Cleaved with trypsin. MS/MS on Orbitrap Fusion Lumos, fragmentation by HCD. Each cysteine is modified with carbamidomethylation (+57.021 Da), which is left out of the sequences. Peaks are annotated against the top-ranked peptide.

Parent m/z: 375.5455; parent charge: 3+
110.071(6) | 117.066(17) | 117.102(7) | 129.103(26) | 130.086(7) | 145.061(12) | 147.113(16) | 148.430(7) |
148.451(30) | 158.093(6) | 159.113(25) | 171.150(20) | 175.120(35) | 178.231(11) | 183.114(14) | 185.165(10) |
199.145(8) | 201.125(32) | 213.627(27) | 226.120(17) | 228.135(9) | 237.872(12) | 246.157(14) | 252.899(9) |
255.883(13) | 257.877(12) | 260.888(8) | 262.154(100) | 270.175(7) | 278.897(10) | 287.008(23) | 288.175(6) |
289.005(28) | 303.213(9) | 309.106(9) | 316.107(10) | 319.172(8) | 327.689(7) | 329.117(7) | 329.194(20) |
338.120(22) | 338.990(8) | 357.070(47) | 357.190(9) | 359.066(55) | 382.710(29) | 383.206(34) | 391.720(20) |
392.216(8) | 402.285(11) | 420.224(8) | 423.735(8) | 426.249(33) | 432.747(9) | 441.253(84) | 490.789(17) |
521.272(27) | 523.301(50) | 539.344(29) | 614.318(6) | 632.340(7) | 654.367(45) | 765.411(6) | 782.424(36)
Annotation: y7++ 441.253; y5 654.367; y6 782.424; y6-NH3++ 383.206; y6-H2O++ 382.710; y4 539.344; y1-H2O 129.103; y6++ 391.720; b3-H2O 226.120; y8++ 490.789; a2 117.066; y1 147.113; b2 145.061; y3 402.285; y2 303.213; y5-NH3++ 319.172; y5++ 327.689; y1-NH3 130.086; y4++ 270.175; y6-NH3 765.411; imm H 110.071
Top candidate: GSVVQDHVRK (very high)
Mods: none | Intensity explained: 35% | Backbone bonds with an ion: 8 of 9 | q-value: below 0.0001 | Neutral mass: 1123.615 Da | Residues whose order the peaks leave open: G1-S2